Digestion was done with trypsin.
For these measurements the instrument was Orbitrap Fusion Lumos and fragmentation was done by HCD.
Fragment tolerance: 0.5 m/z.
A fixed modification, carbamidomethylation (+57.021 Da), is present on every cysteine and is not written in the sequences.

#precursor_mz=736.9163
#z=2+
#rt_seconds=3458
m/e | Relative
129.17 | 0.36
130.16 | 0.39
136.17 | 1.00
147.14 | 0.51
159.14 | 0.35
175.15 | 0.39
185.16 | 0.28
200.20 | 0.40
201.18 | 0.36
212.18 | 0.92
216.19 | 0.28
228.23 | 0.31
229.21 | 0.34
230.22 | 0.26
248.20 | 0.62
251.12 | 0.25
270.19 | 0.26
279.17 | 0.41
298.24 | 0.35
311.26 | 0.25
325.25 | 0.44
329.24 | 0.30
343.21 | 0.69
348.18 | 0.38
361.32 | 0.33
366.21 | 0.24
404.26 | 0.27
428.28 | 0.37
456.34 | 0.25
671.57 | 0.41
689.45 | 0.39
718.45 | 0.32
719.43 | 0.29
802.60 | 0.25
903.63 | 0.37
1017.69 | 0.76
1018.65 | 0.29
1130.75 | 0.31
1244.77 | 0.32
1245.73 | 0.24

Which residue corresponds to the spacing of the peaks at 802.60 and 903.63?
A gap of 101.03 fits threonine (T), residue mass 101.05.

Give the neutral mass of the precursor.
Subtract 1.00728 from the m/z and multiply the result by 2: 1471.818 Da.

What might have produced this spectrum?
MPNINTINTLITK (0.99)

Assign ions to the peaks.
{"y1-H2O": 129.17, "y1": 147.14, "b2": 229.21, "y2": 248.20, "b3-H2O": 325.25, "b3": 343.21, "y3": 361.32, "a4": 428.28, "b4": 456.34, "y12++": 671.57, "y6": 689.45, "y7": 802.60, "y8": 903.63, "y9": 1017.69, "y9 13C": 1018.65, "y10": 1130.75, "y11": 1244.77, "y11 13C": 1245.73}

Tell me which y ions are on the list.
y1, y2, y3, y6, y7, y8, y9, y10, y11 and y12.